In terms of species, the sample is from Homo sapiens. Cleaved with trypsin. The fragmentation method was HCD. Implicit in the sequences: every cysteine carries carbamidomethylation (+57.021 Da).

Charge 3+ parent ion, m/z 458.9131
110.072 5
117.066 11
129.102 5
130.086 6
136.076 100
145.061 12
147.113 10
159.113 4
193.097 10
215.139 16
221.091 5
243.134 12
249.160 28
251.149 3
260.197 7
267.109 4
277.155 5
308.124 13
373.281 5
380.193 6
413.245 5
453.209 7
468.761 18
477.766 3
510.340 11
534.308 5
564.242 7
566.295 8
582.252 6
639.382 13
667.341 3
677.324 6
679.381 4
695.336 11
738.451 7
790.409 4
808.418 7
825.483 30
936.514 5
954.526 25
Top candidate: SGYIESVQ(+0.98)HILK (confidence 0.99)
Mods: deamidation on Q8 | Formula: C62H99N15O20 | Share of listed intensity explained: 87% | Bonds covered: 10 of 11 | From protein: Mitochondrial genome maintenance exonuclease 1 (MGME1, Q9BQP7) | Protein positions: 203-214 | Organism: Homo sapiens
Fragment matches:
imm Y 136.076
y7 825.483
internal YI-CO 249.160
y8 954.526
y8-H2O^2 468.761
internal IE-CO 215.139
b3 308.124
y5 639.382
b2 145.061
internal IE 243.134
y4 510.340
a2 117.066
y1 147.113
internal GY-CO 193.097
internal SVQ(+0.98)H 453.209
y6 738.451
y2 260.197
y1-NH3 130.086
internal Q(+0.98)HI 380.193
y8-H2O 936.514
internal GY 221.091
y9^2 534.308
y1-H2O 129.102
y7^2 413.245
internal YI 277.155
imm H 110.072
y3 373.281
internal Q(+0.98)H 267.109
internal HI 251.149
y8^2 477.766